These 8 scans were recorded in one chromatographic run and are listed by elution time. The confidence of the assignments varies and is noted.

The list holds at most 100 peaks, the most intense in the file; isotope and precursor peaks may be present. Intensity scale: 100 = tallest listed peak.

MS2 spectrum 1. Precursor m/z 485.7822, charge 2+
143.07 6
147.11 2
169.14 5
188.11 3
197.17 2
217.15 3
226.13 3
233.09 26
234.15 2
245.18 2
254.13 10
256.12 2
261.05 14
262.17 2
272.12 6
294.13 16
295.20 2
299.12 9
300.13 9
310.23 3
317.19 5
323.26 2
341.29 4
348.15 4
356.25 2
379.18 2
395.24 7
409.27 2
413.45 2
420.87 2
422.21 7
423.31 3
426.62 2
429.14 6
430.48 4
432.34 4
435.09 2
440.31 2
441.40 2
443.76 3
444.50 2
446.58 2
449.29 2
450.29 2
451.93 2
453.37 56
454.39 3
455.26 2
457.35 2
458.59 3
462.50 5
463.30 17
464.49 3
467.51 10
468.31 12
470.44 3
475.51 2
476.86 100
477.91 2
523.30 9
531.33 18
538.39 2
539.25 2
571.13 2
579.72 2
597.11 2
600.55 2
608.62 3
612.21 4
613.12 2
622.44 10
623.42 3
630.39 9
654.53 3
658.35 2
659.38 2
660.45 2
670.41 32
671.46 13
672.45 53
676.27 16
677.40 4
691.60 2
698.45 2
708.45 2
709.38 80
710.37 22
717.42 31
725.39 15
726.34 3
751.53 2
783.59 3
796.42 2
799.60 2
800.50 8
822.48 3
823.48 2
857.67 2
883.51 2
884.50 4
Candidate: no reliable match

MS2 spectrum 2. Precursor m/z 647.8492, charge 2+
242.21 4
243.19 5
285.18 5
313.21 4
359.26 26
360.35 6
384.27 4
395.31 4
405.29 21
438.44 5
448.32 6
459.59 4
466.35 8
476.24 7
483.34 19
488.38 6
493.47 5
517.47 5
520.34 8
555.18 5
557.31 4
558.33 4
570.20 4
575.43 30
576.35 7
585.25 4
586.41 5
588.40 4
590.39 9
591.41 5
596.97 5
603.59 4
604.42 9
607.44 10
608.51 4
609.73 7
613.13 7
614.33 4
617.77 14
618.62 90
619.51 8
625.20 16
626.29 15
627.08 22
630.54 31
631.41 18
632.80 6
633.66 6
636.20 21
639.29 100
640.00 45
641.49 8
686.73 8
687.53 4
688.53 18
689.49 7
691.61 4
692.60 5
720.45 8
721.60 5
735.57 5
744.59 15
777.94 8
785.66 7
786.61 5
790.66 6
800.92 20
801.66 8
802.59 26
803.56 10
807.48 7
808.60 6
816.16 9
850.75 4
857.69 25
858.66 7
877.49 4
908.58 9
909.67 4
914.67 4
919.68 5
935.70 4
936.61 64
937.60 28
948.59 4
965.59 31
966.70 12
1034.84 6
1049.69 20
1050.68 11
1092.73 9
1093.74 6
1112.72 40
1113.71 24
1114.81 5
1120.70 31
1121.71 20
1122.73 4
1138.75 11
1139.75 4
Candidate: (+26)-RFYNLSEIAR
Posterior probability: 85%
Runners-up: none found
Annotation: [(639.29, "parent-H2O++"), (936.61, "b7"), (1112.72, "y9"), (965.59, "y8"), (1120.70, "b9"), (575.43, "y5"), (937.60, "b7 isotope"), (359.26, "y3"), (802.59, "y7"), (1113.71, "y9 isotope"), (1049.69, "b8"), (1121.71, "b9 isotope"), (483.34, "y8++"), (688.53, "y6"), (966.70, "y8 isotope"), (1050.68, "b8 isotope"), (607.44, "b4"), (803.56, "y7 isotope"), (1092.73, "a9"), (590.39, "b4-NH3"), (908.58, "a7"), (720.45, "b5"), (689.49, "y6 isotope"), (807.48, "b6"), (576.35, "y5 isotope"), (360.35, "y3 isotope"), (488.38, "y4"), (721.60, "b5 isotope"), (493.47, "b3"), (948.59, "y8-NH3"), (313.21, "b2-NH3"), (608.51, "b4 isotope")]

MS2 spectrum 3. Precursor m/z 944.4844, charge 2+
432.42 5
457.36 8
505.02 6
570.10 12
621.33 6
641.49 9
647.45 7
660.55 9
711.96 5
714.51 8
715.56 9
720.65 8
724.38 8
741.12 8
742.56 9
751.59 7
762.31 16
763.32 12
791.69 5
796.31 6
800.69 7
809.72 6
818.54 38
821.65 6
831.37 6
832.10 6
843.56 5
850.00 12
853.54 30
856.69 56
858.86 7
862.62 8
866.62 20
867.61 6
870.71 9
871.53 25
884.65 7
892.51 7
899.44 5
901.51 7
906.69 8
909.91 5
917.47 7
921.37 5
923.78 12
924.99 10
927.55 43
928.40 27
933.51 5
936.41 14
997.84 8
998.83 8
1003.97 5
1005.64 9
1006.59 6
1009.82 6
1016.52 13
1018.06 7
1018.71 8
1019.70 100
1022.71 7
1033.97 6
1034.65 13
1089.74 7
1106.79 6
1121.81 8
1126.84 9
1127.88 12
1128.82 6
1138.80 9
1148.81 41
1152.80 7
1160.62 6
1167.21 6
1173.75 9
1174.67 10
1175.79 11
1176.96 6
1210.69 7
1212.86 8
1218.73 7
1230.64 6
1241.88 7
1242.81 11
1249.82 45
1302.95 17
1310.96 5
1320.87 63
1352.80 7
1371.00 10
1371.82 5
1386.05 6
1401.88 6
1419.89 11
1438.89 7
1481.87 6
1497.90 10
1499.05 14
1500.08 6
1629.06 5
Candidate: (+26)-LNHQQDFIDATFTALK
Posterior probability: 25%
Runners-up: none found
Annotation: [(871.53, "b15++"), (866.62, "y8"), (762.31, "b6"), (1497.90, "y13"), (1126.84, "y10"), (647.45, "b5"), (751.59, "y7"), (892.51, "b7-NH3"), (867.61, "y8 isotope"), (621.33, "y11++"), (432.42, "y4")]

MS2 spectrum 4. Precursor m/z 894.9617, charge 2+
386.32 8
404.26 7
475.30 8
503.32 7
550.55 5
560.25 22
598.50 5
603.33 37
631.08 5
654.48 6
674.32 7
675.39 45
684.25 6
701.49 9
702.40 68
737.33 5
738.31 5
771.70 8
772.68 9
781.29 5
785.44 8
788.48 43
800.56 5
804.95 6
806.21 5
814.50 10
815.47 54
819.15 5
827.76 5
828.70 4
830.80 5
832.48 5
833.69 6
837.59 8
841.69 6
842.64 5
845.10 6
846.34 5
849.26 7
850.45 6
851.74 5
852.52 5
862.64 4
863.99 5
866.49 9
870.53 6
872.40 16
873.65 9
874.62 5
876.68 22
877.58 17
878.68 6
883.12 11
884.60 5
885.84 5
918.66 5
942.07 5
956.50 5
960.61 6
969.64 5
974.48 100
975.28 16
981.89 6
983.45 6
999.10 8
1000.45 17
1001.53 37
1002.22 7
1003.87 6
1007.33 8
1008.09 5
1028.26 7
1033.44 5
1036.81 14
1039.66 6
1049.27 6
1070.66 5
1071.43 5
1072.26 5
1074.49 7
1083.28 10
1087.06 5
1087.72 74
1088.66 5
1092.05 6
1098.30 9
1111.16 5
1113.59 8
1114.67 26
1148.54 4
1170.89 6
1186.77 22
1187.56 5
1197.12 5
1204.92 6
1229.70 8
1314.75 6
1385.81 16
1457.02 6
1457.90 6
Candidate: (+26)-LGYDQVLWLDGVEQK
Posterior probability: 90%
Runners-up: none found
Annotation: [(974.48, "y8"), (1087.72, "y9"), (702.40, "b6"), (815.47, "b7"), (675.39, "y6"), (788.48, "y7"), (603.33, "b5"), (1001.53, "b8"), (1114.67, "b9"), (1186.77, "y10"), (560.25, "y5"), (1385.81, "b12"), (475.30, "b4"), (1229.70, "b10"), (674.32, "a6"), (404.26, "y3"), (503.32, "y4"), (1314.75, "y11"), (1088.66, "y9 isotope"), (1070.66, "y9-NH3"), (956.50, "y8-H2O")]

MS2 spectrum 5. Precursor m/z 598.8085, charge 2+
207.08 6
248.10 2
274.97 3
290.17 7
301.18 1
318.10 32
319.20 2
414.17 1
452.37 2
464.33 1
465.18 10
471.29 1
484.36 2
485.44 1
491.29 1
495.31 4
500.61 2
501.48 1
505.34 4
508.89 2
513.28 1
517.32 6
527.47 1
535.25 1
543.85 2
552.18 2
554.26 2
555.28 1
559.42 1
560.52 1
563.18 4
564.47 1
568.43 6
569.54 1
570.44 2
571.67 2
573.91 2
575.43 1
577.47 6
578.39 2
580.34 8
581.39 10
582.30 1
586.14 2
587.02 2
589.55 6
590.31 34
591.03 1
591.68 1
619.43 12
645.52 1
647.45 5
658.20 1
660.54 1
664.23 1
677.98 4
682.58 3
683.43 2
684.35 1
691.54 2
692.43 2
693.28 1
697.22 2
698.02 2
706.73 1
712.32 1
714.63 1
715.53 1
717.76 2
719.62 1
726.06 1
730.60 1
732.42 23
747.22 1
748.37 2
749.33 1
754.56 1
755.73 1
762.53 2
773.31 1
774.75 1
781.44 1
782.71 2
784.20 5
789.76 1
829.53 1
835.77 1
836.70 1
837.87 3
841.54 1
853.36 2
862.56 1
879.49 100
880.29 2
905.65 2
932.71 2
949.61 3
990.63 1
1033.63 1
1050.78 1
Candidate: (+26)-YQFLNWATK
Posterior probability: 80%
Runners-up: none found
Annotation: [(879.49, "y7"), (318.10, "b2"), (732.42, "y6"), (619.43, "y5"), (465.18, "b3"), (290.17, "a2"), (505.34, "y4"), (949.61, "b7"), (248.10, "y2"), (880.29, "y7 isotope")]

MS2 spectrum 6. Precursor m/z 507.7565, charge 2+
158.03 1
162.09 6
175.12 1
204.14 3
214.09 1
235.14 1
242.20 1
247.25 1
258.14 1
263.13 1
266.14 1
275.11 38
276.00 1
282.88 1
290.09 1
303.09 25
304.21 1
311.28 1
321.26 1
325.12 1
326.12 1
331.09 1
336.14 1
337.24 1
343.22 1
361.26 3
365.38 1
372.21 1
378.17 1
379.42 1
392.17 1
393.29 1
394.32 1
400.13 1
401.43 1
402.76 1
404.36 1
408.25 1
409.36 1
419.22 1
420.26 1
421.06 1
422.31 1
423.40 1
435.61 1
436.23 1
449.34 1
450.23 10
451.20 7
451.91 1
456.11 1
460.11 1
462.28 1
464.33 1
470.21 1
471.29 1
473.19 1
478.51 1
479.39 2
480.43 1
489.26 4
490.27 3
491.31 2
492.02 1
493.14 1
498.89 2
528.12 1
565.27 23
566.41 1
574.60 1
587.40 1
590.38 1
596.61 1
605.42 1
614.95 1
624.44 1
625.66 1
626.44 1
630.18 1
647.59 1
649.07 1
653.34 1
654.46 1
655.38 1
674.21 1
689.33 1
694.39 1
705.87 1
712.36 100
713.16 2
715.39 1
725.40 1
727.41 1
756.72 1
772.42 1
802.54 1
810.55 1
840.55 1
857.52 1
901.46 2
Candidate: not identified

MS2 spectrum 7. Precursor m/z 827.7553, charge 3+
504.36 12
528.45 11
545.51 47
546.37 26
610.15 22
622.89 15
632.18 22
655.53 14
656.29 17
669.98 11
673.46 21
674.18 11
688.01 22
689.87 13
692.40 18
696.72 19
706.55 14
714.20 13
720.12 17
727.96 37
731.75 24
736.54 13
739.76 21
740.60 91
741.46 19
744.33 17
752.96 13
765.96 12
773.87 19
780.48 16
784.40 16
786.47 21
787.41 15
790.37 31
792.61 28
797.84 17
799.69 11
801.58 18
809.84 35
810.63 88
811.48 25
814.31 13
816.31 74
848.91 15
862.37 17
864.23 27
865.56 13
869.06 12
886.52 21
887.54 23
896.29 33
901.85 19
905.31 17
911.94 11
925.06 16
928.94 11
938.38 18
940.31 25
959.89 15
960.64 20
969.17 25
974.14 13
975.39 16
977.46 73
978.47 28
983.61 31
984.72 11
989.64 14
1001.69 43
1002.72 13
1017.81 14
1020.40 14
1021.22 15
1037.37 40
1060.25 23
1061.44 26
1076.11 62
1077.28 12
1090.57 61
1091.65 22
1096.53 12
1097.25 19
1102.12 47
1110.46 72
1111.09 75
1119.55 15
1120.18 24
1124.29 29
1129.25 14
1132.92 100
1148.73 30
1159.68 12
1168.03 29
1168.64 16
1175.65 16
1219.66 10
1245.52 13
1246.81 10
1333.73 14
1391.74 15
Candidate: (cam)-VSFTDEQLIENFNTLQDVLAK
Posterior probability: 45%
Runners-up: none found
Annotation: [(1132.92, "b19++"), (977.46, "b8"), (1076.11, "b18++"), (1090.57, "b9"), (545.51, "y5"), (1001.69, "y9"), (809.84, "y14++"), (896.29, "b15-H2O++"), (1148.73, "y10"), (978.47, "b8 isotope"), (969.17, "b16++"), (887.54, "y8"), (632.18, "y11++"), (1091.65, "b9 isotope"), (673.46, "y6"), (786.47, "y7"), (696.72, "y12++"), (938.38, "y16++"), (1391.74, "y12"), (1119.55, "y19++"), (1333.73, "b11"), (752.96, "y13++"), (1002.72, "y9 isotope"), (1219.66, "b10")]

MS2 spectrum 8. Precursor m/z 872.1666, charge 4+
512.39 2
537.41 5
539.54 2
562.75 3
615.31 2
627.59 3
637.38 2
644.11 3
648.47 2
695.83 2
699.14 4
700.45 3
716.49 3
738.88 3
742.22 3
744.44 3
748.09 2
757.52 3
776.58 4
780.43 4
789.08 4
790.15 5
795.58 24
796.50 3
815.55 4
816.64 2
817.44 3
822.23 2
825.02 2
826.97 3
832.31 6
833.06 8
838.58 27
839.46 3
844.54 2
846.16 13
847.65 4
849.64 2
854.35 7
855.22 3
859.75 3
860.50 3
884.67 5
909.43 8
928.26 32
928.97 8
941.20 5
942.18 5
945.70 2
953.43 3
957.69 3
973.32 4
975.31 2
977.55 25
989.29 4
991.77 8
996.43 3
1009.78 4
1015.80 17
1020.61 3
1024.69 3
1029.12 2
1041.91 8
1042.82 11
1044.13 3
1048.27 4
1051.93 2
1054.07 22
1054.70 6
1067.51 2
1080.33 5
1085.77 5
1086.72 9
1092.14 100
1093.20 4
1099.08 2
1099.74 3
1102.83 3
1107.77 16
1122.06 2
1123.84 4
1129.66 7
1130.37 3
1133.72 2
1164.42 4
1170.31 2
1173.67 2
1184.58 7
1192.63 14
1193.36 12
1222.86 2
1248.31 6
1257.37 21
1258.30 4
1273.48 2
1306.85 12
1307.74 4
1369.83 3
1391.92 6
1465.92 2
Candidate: VLNDDFGLVEGLMTTIHAYTGDQNTQDAPH(cam)R
Posterior probability: 65%
Runners-up: none found
Annotation: [(1092.14, "y29+++"), (928.26, "y25+++ or b17++"), (838.58, "y22+++"), (977.55, "y8-H2O or y26+++"), (795.58, "y21+++"), (1054.07, "y28+++"), (1257.37, "y22++"), (1015.80, "y27+++"), (1107.77, "y19++"), (1192.63, "y21++"), (1306.85, "y23++"), (1041.91, "y18++"), (537.41, "y4")]

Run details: The sample under study is from Staphylococcus aureus subsp. aureus str. Newman. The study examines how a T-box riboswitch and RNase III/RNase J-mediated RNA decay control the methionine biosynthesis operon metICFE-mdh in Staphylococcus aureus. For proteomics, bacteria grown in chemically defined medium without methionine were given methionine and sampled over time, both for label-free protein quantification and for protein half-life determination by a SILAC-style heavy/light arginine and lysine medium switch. The peptides result from digestion with trypsin. Ion dissociation was performed by CID. Fragment masses are of low resolution, good to about 0.5 m/z.